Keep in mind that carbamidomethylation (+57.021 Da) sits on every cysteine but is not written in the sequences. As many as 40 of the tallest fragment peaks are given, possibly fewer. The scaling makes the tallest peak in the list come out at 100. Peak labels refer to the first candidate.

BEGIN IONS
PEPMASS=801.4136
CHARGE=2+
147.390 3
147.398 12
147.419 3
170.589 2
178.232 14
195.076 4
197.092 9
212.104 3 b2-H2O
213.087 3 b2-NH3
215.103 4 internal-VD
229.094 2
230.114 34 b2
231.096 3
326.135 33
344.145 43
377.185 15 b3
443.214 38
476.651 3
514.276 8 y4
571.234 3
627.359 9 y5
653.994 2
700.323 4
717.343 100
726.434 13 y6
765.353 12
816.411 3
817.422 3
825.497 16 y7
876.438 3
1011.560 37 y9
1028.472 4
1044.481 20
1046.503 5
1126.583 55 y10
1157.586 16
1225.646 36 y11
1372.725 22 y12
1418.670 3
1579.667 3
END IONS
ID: TQFVDGEVVLTTHR
Probability: 90%
Lower-ranked matches: none
Mods: none
Molecular formula: C70H112N20O23
Monoisotopic mass: 1600.8209 Da
Bond coverage: 8 of 13
Taxon: Trichoplusia ni
Measured neutral mass: 1600.813 Da

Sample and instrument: Species in the dataset: Spodoptera frugiperda and Trichoplusia ni. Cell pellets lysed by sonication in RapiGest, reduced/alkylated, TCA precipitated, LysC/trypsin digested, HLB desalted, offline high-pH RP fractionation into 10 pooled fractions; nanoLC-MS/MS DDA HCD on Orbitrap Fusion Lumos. Sample details: strain: High Five; material: cells; extract: tryptic peptides, high pH reversed-phase prefractionated; method: MaxQuant Andromeda peak list, HCD FTMS. The peptides result from digestion with trypsin. Fragment m/z values are singly charged equivalents where a charge could be assigned, and as recorded otherwise.